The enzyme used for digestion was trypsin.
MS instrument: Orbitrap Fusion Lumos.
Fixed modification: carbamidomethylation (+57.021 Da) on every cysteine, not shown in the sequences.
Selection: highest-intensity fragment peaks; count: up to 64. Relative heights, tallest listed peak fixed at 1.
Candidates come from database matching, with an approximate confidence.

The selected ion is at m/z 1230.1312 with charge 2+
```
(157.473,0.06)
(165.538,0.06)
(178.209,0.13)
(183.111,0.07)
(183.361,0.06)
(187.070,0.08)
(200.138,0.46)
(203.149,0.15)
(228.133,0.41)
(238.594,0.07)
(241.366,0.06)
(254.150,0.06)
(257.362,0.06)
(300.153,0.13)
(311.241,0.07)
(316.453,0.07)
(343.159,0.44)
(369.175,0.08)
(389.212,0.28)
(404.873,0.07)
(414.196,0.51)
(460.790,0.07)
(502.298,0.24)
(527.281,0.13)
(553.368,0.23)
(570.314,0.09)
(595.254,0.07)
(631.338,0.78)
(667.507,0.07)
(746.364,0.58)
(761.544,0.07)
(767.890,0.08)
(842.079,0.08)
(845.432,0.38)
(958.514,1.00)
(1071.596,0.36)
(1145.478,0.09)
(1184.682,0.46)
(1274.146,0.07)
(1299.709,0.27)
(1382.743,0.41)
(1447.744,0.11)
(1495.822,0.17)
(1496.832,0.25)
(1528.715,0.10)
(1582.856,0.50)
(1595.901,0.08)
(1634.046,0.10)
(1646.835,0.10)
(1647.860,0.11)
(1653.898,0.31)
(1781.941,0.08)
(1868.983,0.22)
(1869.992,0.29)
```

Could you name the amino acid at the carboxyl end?
Arginine (R).

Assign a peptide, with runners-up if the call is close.
NIDALSQASLM[+15.9949]DLILVDEIGER[+28.0313]
P(correct): 0.90

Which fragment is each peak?
187.070 internal-DA
200.138 a(2)
203.149 y(1)
228.133 b(2)
300.153 internal-IDA
343.159 b(3)
389.212 y(3)
414.196 b(4)
502.298 y(4)
527.281 b(5)
631.338 y(5)
746.364 y(6)
845.432 y(7)
958.514 y(8)
1071.596 y(9)
1184.682 y(10)
1299.709 y(11)
1382.743 y(12)-CH4SO
1495.822 y(13)-CH4SO
1496.832 y(13)-CH4SO iso1
1582.856 y(14)-CH4SO
1653.898 y(15)-CH4SO
1868.983 y(17)-CH4SO
1869.992 y(17)-CH4SO iso1

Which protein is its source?
DNA ligase (ligA, A5FE87), residues 529 to 550.

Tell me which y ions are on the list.
y1, y3, y4, y5, y6, y7, y8, y9, y10 and y11.

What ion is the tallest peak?
m/z 958.514 is due to y(8), that is, the last 8 residues (LVDEIGER), charge 1+.